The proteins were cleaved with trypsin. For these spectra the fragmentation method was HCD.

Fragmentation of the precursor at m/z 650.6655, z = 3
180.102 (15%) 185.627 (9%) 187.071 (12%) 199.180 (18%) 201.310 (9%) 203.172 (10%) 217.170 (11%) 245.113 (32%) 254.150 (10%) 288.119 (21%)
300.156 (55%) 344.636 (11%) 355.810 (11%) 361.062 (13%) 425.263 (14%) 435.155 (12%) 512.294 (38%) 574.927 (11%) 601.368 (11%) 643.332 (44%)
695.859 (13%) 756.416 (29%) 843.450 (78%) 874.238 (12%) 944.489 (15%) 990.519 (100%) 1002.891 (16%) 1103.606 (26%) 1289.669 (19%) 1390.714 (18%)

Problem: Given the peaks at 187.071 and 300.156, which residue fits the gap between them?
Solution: Subtraction gives 113.085, which matches the residue mass of leucine or isoleucine (L/I) (113.084).

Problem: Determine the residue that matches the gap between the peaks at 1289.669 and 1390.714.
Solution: They sit 101.045 apart, and that matches threonine (T) (residue mass 101.048).

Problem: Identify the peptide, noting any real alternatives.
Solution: {"ADLLM[Oxidation]TDALFSLMSHLR": 0.99}

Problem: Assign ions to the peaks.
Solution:
  425.263 y3
  512.294 y4
  643.332 y5
  756.416 y6
  843.450 y7
  990.519 y8
  1103.606 y9
  1289.669 y11
  1390.714 y12
  695.859 y12^2+
  187.071 b2
  300.156 b3
  288.119 internal TDA
  435.155 internal M[Oxidation]TDA

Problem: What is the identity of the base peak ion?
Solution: Peak m/z 990.519 -> y8: the last 8 residues (FSLMSHLR), charge 1+.

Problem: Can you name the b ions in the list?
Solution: b2 and b3.